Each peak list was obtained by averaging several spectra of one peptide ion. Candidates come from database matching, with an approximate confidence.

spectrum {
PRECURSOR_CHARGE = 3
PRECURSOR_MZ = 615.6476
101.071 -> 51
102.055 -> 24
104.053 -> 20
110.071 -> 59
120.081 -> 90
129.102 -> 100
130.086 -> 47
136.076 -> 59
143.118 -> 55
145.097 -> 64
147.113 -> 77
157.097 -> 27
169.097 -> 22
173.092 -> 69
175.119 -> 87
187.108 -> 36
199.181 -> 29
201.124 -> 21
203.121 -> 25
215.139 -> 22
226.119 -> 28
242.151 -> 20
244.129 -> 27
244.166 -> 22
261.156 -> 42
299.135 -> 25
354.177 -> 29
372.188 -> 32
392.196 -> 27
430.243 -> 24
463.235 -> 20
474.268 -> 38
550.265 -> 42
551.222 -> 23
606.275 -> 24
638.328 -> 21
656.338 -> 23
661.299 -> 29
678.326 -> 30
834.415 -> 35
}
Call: TAAGAVAGGVAGQGVQSAMNK [99%]
Modifications: none
Theoretical neutral mass: 1843.9210 Da
Backbone bonds with an ion: 11 of 20
Protein's organism: Escherichia coli
Marked peaks: 101.07 imm. Q, 104.05 imm. M, 129.10 y1-H2O+, 130.09 y1-NH3+, 145.10 a2+, 147.11 y1+, 157.10 int GV, 173.09 b2+, 226.12 b3-H2O+, 242.15 int AVA, 244.13 b3+, 261.16 y2+, 354.18 b5-H2O+, 372.19 b5+, 392.20 y3+, 463.24 y4+, 550.27 y5+, 638.33 b9-H2O+, 656.34 b9+, 661.30 y6-NH3+, 678.33 y6+, 834.42 y8+

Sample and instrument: Sample: Escherichia coli. These are HCD spectra.